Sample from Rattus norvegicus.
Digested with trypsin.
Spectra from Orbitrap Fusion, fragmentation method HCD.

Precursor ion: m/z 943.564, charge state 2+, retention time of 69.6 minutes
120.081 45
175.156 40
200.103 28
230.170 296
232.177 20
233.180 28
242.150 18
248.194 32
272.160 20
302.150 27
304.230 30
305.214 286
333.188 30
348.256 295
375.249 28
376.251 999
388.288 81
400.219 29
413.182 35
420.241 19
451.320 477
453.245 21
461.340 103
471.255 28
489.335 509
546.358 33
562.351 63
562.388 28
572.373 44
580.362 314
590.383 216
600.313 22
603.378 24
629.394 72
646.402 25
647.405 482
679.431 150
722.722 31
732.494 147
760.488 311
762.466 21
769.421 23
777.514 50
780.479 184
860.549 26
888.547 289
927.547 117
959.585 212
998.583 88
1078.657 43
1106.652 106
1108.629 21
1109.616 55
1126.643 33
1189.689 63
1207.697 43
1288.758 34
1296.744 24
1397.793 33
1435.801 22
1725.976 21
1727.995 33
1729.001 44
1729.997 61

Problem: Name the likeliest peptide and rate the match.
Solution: (tmtpro)-AITGIQAFTVEK(tmtpro) - secure

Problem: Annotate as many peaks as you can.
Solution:
ion	m/z
imm(F)	120.081
internal QA	200.103
internal IQ	242.150
internal ITG	272.160
cleaved tag	305.214
a_1	348.256
b_1	376.251
internal TGIQ	400.219
y_1	451.320
a_2	461.340
b_2	489.335
y_2-H2O	562.351
a_3	562.388
b_3-H2O	572.373
y_2	580.362
b_3	590.383
b_4-H2O	629.394
b_4	647.405
y_3	679.431
a_5	732.494
b_5	760.488
y_4-H2O	762.466
y_4	780.479
a_6	860.549
b_6	888.547
y_5	927.547
b_7	959.585
y_6	998.583
a_8	1078.657
b_8	1106.652
y_7-H2O	1108.629
y_7-NH3	1109.616
y_7	1126.643
b_9-H2O	1189.689
b_9	1207.697
b_10-H2O	1288.758
y_9	1296.744
y_10	1397.793
b_11	1435.801

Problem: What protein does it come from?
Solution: Glutaryl-CoA dehydrogenase, mitochondrial (Gcdh, A6IY64), residues 436 to 447.

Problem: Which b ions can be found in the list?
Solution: b1, b2, b3, b4, b5, b6, b7, b8, b9 and b11.

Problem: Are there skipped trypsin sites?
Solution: Count: 0.

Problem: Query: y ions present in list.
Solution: y1, y2, y3, y4, y5, y6, y7, y9 and y10.